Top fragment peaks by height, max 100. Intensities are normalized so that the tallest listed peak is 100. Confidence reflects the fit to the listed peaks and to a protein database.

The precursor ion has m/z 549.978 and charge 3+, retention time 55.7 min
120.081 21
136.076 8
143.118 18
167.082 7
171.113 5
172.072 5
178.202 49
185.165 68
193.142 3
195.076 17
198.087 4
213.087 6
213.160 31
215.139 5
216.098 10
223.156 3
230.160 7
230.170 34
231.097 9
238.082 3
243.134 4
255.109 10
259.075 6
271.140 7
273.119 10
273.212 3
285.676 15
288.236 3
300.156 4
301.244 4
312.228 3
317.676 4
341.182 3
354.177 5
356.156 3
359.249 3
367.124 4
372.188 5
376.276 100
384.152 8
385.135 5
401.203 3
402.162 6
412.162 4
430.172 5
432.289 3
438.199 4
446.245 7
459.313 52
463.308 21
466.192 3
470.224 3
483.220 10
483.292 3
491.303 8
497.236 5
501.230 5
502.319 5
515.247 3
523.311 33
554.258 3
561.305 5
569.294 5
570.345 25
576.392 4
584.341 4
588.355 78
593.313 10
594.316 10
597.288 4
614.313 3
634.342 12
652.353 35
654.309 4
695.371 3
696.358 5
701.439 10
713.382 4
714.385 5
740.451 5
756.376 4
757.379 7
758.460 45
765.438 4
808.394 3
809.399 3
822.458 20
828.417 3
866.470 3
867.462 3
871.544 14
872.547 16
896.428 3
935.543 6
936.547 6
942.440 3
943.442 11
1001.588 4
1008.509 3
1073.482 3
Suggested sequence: LVVGNTEIGIEM[+15.9949]K[+229.1629]
Posterior probability: 0.99
Modified residues: oxidation on M12 and a TMT 6/10/11-plex tag on K13; Formula: C69[13C]4H127N16[15N]O23S; Calculated mass: 1646.9116 Da; Taxon: Mus musculus; Measured neutral mass: 1646.912 Da; Order not fixed by the main ion series: L1-V2, G4-N5
Fragment annotation: 185.165 -> a2 | 213.160 -> b2 | 230.170 -> whole tag | 255.109 -> internal-GNT-H2O | 271.140 -> internal-VGN | 273.119 -> internal-GNT | 300.156 -> internal-EIG | 312.228 -> b3 | 317.676 -> y3-H2O(2+) | 359.249 -> y1-NH3 | 372.188 -> internal-VGNT | 376.276 -> y1 | 401.203 -> internal-TEIG | 402.162 -> internal-GNTE | 459.313 -> y2-CH4SO | 483.292 -> b5 | 523.311 -> y2 | 584.341 -> b6 | 588.355 -> y3-CH4SO | 634.342 -> y3-H2O | 652.353 -> y3 | 695.371 -> b7-H2O | 696.358 -> b7-NH3 | 701.439 -> y4-CH4SO | 713.382 -> b7 | 758.460 -> y5-CH4SO | 765.438 -> y4 | 822.458 -> y5 | 871.544 -> y6-CH4SO | 872.547 -> y6-CH4SO+i | 935.543 -> y6 | 936.547 -> y6+i

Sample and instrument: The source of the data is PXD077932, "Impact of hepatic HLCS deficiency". Species: Mus musculus. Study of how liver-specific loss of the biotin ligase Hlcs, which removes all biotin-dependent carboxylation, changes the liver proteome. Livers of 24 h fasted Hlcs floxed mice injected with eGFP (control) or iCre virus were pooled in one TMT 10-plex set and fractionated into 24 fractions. The sample: run type: fraction series; material: liver; genotype: Hlcs floxed; time: 24 h fasted; tmt mix: eGFP-injected control and iCre-injected Hlcs liver knockout; fraction: 16. Protein digestion was performed with trypsin. The mass spectrometer used was Orbitrap Fusion Lumos, with HCD as the fragmentation method.